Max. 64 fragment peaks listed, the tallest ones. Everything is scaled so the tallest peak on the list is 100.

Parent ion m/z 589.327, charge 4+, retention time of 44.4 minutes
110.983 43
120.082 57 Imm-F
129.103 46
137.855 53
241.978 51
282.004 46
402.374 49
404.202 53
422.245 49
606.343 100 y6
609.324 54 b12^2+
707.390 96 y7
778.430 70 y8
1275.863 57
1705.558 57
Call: SKGKETALTAETFVLATGGFLGR
Estimated confidence: about even
Neutral mass: 2353.279 Da

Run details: Taxon: Acididesulfobacillus acetoxydans. Sample details: strain: DSM 29876; material: cells; medium: anoxic basal medium with glycerol and yeast extract; time: mid-exponential phase; treatment: nitrate as electron acceptor (20 mM nitrate). The digestion used trypsin. Tandem mass spectra were obtained on Orbitrap Exploris 480 by means of HCD fragmentation.